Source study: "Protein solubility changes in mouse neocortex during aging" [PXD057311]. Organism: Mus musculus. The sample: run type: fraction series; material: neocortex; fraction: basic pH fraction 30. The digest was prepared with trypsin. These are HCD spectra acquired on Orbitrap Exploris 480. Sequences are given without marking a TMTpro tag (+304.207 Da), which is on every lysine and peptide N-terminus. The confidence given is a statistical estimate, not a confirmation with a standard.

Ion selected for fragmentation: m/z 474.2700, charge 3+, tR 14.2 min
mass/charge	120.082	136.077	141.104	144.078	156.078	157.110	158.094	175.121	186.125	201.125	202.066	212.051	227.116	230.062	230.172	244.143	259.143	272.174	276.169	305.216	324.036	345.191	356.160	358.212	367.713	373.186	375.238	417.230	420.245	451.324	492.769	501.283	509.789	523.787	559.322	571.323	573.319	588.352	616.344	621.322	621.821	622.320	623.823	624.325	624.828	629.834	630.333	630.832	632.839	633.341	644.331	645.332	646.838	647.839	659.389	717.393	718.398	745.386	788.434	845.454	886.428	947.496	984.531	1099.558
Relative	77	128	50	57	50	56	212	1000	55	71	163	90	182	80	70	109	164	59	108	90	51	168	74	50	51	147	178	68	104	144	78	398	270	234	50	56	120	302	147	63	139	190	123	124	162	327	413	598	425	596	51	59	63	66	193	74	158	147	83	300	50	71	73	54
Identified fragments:
y1-H2O	157.110
y1-NH3	158.094
y1	175.121
int VT	201.125
y2-NH3	259.143
y2	276.169
cleaved tag	305.216
y3-NH3	358.212
y3	375.238
b5(2+)	417.230
b1	420.245
y9-NH3(2+)	492.769
y9(2+)	501.283
b7(2+)	523.787
b2-NH3	559.322
y5-NH3	571.323
b8(2+)	573.319
y5	588.352
b3-NH3	616.344
y6	659.389
b4-NH3	745.386
y7	788.434
y8	845.454
b6	947.496
y9-NH3	984.531
Proposed peptide: DRGEANVVTR, probability 99%
Modified residues: only the fixed ones
Chemical formula: C52[13C]7H102N18[15N]2O20
Theoretical neutral mass: 1419.7755 Da
Protein: Protein C3orf33 homolog (Q8BN57)
Protein's organism: Mus musculus
Order not shown by the fragments: none